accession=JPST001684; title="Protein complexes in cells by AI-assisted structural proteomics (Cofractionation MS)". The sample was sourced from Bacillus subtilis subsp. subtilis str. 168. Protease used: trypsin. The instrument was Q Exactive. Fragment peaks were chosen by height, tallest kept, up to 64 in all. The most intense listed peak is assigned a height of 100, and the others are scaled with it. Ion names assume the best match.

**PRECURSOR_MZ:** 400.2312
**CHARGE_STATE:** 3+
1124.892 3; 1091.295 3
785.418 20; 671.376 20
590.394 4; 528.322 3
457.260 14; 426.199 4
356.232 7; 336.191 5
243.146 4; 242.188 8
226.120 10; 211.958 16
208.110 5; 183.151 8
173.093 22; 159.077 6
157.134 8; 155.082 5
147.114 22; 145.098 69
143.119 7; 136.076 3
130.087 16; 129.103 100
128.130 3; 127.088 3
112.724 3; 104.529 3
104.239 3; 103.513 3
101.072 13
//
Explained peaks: 101.072 [Imm-Q]; 129.103 [y_1-H2O]; 130.087 [y_1-NH3]; 145.098 [a_2]; 147.114 [y_1]; 155.082 [b_2-H2O]; 173.093 [b_2]; 226.120 [internal-PQ]; 242.188 [internal-IK]; 243.146 [internal-KN]; 336.191 [y_6^2+]; 356.232 [internal-IKN]; 426.199 [internal-PQEA]; 457.260 [y_8^2+]; 528.322 [b_5]; 671.376 [y_6]; 785.418 [y_7]
Potential peptides:
* TAIKNPQEAVK	very strong, 99%
Mods: none; Monoisotopic mass: 1197.6717 Da; Matched intensity: 81%; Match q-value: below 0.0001; Protein: Ribose import ATP-binding protein RbsA (rbsA, P36947); Residues: 315-325; Species: Bacillus subtilis; Measured neutral mass: 1197.672 Da; Stretches of unproven order: T1-A2, P6-V10